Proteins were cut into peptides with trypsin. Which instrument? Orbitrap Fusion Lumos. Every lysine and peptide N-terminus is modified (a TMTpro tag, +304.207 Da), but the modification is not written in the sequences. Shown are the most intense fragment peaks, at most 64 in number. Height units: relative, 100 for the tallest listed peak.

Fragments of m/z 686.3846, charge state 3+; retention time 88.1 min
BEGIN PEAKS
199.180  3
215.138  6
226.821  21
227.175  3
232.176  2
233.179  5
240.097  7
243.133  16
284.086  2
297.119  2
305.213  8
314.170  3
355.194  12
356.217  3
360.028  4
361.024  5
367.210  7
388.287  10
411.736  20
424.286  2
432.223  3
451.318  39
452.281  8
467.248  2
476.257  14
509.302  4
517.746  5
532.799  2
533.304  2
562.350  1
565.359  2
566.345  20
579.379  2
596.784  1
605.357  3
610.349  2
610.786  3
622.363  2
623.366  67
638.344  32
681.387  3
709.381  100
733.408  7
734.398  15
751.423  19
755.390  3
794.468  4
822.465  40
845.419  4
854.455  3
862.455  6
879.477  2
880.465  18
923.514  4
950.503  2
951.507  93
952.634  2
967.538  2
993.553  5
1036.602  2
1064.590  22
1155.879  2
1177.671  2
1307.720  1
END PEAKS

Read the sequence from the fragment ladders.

With m/z 686.3846 and charge 3+, the precursor has a neutral mass of 2056.132 Da.

Beginning at water plus a proton (19.018), read the y ions from the C-terminus:
y1 451.318: +432.300 = K(+304.21)
y2 566.345: +115.027 = D
y3 623.366: +57.021 = G
y4 751.423: +128.057 = Q
y5 880.465: +129.042 = E
y6 993.553: +113.088 = L/I
The whole peptide (MH+) lies 1063.59 above the last y ion, matching an open gap

The b-ion series, read from the N-terminus, with a start of 1.007 (one proton):
b1 452.281: +451.274 = F with the terminal +304.21
b2 509.302: +57.021 = G
b3 638.344: +129.042 = E
b4 709.381: +71.037 = A
b5 822.465: +113.084 = L/I
b6 951.507: +129.042 = E
b7 1064.590: +113.083 = L/I
b8 1177.671: +113.081 = L/I

The spectrum is assigned to FGEAIELLEQGDK, calculated mass 2056.134 Da. The mass differences alone cannot distinguish L from I.

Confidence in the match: 0.99
Interpreted peaks:
451.318	y1+
566.345	y2+
623.366	y3+
751.423	y4+
880.465	y5+
993.553	y6+
452.281	b1+
509.302	b2+
638.344	b3+
709.381	b4+
822.465	b5+
951.507	b6+
1064.590	b7+
1177.671	b8+
605.357	y3-H2O+
733.408	y4-H2O+
734.398	y4-NH3+
367.210	y4-H2O++
862.455	y5-H2O+
432.223	y5-NH3++
424.286	a1+
610.349	a3+
681.387	a4+
794.468	a5+
923.514	a6+
1036.602	a7+
199.180	int. LL-CO
215.138	int. IE-CO
227.175	int. LL
243.133	int. IE
314.170	int. EAI
356.217	int. IEL
305.213	tag ion